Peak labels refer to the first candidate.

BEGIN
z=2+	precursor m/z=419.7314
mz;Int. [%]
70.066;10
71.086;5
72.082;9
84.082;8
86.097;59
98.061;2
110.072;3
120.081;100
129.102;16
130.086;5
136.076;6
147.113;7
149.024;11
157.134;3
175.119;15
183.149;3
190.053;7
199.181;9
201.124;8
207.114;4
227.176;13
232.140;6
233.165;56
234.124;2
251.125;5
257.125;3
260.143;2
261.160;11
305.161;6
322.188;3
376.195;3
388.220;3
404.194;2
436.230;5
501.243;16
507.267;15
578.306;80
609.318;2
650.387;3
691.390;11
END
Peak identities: 86.097 = immonium L/I, 120.081 = immonium F, 175.119 = y1, 233.165 = a2, 257.125 = int(AAN), 261.160 = b2, 305.161 = y2-NH3, 322.188 = y2, 404.194 = int(AANF), 436.230 = y3, 507.267 = y4, 578.306 = y5, 691.390 = y6
Top candidate: FLAANFR (confidence 99%)
Modified residues: none | Calculated monoisotopic mass: 837.4497 Da | Matched intensity: 68% | Bonds covered: 6 of 6 | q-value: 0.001 | Observed mass: 837.448 Da | Residues whose order the peaks leave open: none

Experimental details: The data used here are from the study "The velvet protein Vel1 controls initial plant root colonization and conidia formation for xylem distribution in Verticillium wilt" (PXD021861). Origin (species): Verticillium dahliae JR2. The sample: strain: JR2; material: mycelium; medium: potato dextrose medium; time: 72 h growth; extract: GFP-Trap affinity pull-down. Digestion enzyme: trypsin. Mass spectrometer used: Q Exactive HF. Charge deconvolution was applied to those fragments whose charge was readable.